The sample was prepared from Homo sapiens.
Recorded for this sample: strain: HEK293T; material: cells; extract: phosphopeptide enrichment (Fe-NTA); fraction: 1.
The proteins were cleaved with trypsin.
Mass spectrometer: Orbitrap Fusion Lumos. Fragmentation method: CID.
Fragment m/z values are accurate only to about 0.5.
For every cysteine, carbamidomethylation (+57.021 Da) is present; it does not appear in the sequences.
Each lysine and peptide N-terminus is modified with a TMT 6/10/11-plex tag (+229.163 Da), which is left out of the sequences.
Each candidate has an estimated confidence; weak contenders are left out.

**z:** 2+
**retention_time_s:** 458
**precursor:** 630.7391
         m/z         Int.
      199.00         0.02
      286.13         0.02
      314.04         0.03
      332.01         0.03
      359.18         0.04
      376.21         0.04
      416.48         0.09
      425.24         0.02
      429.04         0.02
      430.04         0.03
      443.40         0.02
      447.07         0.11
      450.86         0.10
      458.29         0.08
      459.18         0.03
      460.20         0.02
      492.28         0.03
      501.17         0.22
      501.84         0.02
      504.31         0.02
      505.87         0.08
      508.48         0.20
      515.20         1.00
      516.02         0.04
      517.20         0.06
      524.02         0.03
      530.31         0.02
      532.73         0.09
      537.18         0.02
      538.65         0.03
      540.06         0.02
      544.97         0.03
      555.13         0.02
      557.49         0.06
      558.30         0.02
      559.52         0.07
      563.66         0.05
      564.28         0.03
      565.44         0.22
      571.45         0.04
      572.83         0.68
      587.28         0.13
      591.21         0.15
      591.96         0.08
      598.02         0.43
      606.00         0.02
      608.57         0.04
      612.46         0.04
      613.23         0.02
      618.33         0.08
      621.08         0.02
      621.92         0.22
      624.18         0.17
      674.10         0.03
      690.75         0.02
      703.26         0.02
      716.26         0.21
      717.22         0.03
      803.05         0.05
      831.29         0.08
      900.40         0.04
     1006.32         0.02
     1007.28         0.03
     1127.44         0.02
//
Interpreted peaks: 430.04 = y3 +S(ph)ED, 544.97 = y4 +D, 674.10 = y5 +E, 803.05 = y6 +E, 359.18 = b1 +E, 458.29 = b2 +V, 587.28 = b3 +E, 716.26 = b4 +E, 831.29 = b5 +D, 1127.44 = b7 +S(ph)E, 332.01 = y3-H3PO4, 447.07 = y4-H3PO4, 900.40 = b6-H3PO4, 515.20 = b7-H3PO4²⁺, 621.92 = p-H2O²⁺, 459.18 = b2 13C, 717.22 = b4 13C
Candidate peptides:
1. EVEEDS(ph)ED | 99%
Formula: C44[13C]4H75N9[15N]O27P; Error: -0.7 ppm; Bonds covered: 6 of 7; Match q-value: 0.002; From protein: Nucleolin (NCL, P19338); Taxon: Homo sapiens; Cleavage: one end was not made by the enzyme; Order not fixed by the main ion series: S6-E7